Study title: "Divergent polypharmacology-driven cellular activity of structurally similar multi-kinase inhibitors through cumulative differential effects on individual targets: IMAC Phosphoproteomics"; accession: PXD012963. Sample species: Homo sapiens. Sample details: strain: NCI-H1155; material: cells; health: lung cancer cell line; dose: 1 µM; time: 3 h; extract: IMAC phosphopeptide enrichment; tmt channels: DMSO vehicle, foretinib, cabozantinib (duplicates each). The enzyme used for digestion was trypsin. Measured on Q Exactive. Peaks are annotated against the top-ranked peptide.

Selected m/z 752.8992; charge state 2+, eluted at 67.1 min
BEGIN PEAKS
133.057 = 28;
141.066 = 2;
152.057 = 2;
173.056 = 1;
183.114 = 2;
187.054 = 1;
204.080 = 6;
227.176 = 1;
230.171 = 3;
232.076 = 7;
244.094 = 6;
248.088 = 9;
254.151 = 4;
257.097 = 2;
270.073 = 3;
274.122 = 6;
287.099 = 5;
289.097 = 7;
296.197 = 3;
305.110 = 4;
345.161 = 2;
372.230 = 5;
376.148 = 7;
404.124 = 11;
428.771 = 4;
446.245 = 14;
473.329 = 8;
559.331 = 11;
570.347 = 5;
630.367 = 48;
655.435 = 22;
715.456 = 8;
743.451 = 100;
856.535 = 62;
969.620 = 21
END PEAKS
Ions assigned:
b5: 743.451
b6: 856.535
b4: 630.367
b7: 969.620
b2: 446.245
b3: 559.331
int C[Carbamidomethyl]AGD: 404.124
y2: 248.088
a5: 715.456
int C[Carbamidomethyl]A: 232.076
y4: 376.148
int C[Carbamidomethyl]AG: 289.097
int C[Carbamidomethyl]A-28: 204.080
int LC[Carbamidomethyl]: 274.122
int AGD: 244.094
y3-18: 287.099
y3: 305.110
tag ion: 230.171
int LC[Carbamidomethyl]A: 345.161
int GD: 173.056
int LI: 227.176
Candidate sequences:
#1 [TMT6plex]-TDLALILC[Carbamidomethyl]AGDN (confidence 99%)
Molecular formula: C61[13C]4H110N15[15N]O22S
Calculated monoisotopic mass: 1503.7806 Da
Error: +2.2 ppm
Backbone bonds with an ion: 9 of 11
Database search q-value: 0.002
From protein: Calbindin (CALB1, P05937)
Residues: 250-261
Order not fixed by the main ion series: T1-D2, D11-N12